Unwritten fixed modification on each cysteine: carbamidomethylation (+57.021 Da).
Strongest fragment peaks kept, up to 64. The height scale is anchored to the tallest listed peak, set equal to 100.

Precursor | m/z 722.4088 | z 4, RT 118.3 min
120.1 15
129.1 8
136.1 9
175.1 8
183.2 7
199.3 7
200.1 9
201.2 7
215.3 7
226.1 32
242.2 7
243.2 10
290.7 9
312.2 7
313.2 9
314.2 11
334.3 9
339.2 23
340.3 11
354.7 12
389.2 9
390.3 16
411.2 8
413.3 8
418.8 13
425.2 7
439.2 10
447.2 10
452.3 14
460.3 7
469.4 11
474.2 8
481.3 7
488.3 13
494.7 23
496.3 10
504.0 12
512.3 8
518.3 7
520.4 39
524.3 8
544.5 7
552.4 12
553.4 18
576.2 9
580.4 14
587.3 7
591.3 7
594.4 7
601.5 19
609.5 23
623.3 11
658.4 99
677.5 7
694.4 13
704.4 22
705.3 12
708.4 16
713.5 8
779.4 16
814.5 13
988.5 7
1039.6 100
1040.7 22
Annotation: [(175.1, "y1"), (226.1, "b2"), (339.2, "b3"), (452.3, "b4"), (469.4, "b9²⁺"), (488.3, "y4"), (520.4, "y9²⁺"), (580.4, "b5"), (601.5, "y5"), (708.4, "b6"), (779.4, "b7"), (814.5, "y7"), (1039.6, "y9"), (1040.7, "y9 isotope")]
Leading candidate: (+26.02)-AQILQQAGTSVLAQANQVPQNVLSLLR - possible, 40%
Precursor neutral mass: 2885.606 Da

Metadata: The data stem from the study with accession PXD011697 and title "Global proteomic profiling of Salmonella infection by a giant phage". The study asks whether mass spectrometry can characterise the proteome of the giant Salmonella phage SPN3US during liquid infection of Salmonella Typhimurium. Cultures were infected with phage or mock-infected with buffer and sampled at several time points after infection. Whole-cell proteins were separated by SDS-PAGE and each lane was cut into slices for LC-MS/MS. Conditions of this sample: organism: Salmonella enterica serovar Typhimurium; material: cells; medium: M9CA medium with glucose. The peptides result from digestion with trypsin. These spectra were measured on Orbitrap Fusion Lumos. The fragment scans are low resolution (about ±0.5 m/z).